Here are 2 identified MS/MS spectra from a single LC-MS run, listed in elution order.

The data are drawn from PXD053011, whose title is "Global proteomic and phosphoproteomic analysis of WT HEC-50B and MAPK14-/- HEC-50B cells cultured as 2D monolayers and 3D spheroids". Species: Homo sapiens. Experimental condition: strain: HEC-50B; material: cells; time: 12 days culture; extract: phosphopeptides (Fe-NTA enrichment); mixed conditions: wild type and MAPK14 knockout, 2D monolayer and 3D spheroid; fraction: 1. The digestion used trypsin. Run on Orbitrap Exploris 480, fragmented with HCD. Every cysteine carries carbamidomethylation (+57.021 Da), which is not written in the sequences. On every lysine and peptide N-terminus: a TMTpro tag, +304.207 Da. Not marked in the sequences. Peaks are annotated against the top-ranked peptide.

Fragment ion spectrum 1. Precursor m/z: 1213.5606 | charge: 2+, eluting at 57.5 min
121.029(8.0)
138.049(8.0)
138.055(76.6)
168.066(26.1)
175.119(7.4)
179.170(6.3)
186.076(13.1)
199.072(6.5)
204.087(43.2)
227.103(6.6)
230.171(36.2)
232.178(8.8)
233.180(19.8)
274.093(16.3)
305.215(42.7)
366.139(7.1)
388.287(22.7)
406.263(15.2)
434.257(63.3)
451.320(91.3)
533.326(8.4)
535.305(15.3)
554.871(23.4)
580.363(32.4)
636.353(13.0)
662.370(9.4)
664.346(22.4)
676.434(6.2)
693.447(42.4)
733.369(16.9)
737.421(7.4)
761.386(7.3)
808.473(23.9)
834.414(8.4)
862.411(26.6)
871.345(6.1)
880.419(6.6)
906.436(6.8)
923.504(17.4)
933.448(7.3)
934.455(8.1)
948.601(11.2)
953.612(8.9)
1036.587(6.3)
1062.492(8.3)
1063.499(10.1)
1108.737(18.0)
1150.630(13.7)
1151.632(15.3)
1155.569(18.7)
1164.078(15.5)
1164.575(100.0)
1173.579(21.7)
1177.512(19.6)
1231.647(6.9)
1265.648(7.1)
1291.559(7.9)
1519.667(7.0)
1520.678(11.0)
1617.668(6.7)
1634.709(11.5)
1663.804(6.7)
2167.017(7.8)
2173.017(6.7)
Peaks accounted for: 451.320 -> y1; 580.363 -> y2; 693.447 -> y3; 808.473 -> y4; 923.504 -> y5; 1036.587 -> y6; 1150.630 -> y7; 1265.648 -> y8; 733.369 -> y10++; 434.257 -> b1; 535.305 -> b2; 664.346 -> b3; 1663.804 -> y12-H3PO4; 862.411 -> b5-H3PO4; 933.448 -> b6-H3PO4; 1062.492 -> b7-H3PO4; 1177.512 -> b8-H3PO4; 1291.559 -> b9-H3PO4; 1519.667 -> b11-H3PO4; 1634.709 -> b12-H3PO4; 406.263 -> a1; 636.353 -> a3; 1164.078 -> precursor-H3PO4++; 305.215 -> whole tag; 934.455 -> b6-H3PO4 isotope; 1063.499 -> b7-H3PO4 isotope; 1151.632 -> y7 isotope; 1164.575 -> precursor-H3PO4++ isotope; 1520.678 -> b11-H3PO4 isotope
Candidate: ETES[Phospho]EAEDNLDDLEK as its M+1 isotope, very high, 99%
Intensity explained: 57% | Source protein: Serine/arginine repetitive matrix protein 1 (SRRM1, Q8IYB3) | Position in protein: 871-885 | Observed mass: 2425.107 Da (M+1 peak)

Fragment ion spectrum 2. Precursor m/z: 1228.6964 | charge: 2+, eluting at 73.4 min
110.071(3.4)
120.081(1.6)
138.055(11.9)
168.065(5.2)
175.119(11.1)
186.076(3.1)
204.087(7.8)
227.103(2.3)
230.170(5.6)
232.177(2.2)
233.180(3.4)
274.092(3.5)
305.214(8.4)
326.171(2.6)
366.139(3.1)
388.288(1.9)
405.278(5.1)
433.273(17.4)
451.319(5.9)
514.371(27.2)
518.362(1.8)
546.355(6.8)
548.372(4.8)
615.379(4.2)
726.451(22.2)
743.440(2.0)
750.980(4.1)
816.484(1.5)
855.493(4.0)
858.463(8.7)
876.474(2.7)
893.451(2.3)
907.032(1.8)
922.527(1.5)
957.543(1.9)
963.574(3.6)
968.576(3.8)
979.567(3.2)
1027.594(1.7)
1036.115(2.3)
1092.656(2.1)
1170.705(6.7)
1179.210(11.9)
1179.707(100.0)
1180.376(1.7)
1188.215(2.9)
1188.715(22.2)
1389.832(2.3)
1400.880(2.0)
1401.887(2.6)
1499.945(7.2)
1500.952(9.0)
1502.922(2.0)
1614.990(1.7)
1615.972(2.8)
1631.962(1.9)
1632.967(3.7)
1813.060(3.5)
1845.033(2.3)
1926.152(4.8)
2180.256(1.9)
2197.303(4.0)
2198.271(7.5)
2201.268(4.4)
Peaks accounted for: 175.119 -> y1; 514.371 -> y4; 726.451 -> y6; 855.493 -> y7; 968.576 -> y8; 1400.880 -> y9; 1499.945 -> y10; 433.273 -> b1; 546.355 -> b2; 615.379 -> b3-H3PO4; 743.440 -> b4-H3PO4; 858.463 -> b5-H3PO4; 1389.832 -> b7-H3PO4; 1502.922 -> b8-H3PO4; 1631.962 -> b9-H3PO4; 816.484 -> b9-H3PO4++; 922.527 -> b11-H3PO4++; 405.278 -> a1; 518.362 -> a2; 1179.210 -> precursor-H3PO4++; 326.171 -> internal PDI; 305.214 -> whole tag; 1179.707 -> precursor-H3PO4++ isotope; 1401.887 -> y9 isotope; 1500.952 -> y10 isotope; 1632.967 -> b9-H3PO4 isotope
Candidate: QIS[Phospho]QDVKLEPDILLR as its M+1 isotope, very high, 99%
Intensity explained: 63% | Source protein: AMP deaminase 2 (AMPD2, Q01433) | Position in protein: 112-126 | Observed mass: 2455.378 Da (M+1 peak)